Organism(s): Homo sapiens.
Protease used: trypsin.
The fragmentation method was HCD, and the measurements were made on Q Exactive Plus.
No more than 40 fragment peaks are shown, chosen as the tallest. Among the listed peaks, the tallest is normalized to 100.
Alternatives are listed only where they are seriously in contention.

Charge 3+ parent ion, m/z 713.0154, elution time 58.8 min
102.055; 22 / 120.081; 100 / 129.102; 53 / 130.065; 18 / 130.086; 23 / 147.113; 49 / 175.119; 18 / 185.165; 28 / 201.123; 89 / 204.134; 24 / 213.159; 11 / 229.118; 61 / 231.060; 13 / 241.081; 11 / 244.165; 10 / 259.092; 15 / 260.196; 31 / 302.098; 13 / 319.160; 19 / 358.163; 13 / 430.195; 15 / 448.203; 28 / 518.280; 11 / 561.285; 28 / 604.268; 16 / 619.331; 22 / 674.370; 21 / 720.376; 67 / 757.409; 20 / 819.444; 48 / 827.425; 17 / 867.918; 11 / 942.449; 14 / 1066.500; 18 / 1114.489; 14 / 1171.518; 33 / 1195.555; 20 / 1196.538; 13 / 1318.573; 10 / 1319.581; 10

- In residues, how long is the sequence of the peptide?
  Length: 19 residues.

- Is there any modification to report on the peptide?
  Yes, the peptide carries deamidation on N7.

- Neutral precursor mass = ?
  2136.024 Da, found by subtracting 1.00728 from the m/z and multiplying the difference by 3.

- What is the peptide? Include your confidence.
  {"IVDRIDN(+0.98)DGDGFVTTEELK": "probable, 95%"}

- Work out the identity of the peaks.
  147.113 y1 | 260.196 y2 | 518.280 y4 | 619.331 y5 | 720.376 y6 | 819.444 y7 | 213.159 b2 | 827.425 b7 | 942.449 b8 | 1114.489 b10 | 1171.518 b11 | 129.102 y1-H2O | 130.086 y1-NH3 | 185.165 a2 | 201.123 int VT | 229.118 int ID | 231.060 int DN(+0.98) | 241.081 int EE-H2O | 259.092 int EE | 102.055 imm. E | 120.081 imm. F

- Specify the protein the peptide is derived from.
  Reticulocalbin-1 (RCN1, Q15293), residues 87 to 105.